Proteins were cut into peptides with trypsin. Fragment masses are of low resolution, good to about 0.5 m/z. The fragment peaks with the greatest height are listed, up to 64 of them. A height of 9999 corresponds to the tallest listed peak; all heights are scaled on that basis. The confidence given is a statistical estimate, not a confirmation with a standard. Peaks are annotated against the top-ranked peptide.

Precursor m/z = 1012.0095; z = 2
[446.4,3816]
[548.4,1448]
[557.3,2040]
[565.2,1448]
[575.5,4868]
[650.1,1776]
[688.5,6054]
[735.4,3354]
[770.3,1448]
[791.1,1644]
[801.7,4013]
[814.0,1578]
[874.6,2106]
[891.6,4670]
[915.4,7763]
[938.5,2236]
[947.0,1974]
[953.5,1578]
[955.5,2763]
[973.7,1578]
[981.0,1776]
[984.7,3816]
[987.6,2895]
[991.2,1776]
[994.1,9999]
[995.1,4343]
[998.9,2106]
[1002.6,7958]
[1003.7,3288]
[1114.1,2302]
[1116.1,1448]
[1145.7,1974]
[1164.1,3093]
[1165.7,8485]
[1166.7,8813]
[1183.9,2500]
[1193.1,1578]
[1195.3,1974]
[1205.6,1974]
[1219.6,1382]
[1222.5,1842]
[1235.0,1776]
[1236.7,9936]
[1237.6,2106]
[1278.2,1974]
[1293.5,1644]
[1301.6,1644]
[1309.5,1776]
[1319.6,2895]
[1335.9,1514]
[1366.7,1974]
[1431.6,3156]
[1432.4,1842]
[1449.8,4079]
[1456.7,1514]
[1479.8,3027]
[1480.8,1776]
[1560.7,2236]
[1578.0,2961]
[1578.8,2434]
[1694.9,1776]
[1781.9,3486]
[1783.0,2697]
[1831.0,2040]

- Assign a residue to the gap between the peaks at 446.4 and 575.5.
  A gap of 129.1 fits glutamate (E), residue mass 129.0.

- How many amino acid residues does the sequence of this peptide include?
  The peptide has 18 residues.

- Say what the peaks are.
  446.4: y4
557.3: y5-H2O
575.5: y5
688.5: y6
770.3: b7-NH3
801.7: y7
891.6: y16++
915.4: y8
955.5: y17++
1002.6: y9
1003.7: y9 isotope
1165.7: y10
1205.6: b11-NH3
1222.5: b11
1236.7: y11
1237.6: y11 isotope
1335.9: b12
1479.8: y13
1480.8: y13 isotope
1560.7: b14-NH3
1578.0: b14
1578.8: b14 isotope
1694.9: y15
1781.9: y16
1783.0: y16 isotope
1831.0: b17-H2O

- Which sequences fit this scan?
  IQSTNNEAYSNIIEGTLR - 99%

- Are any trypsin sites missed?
  No.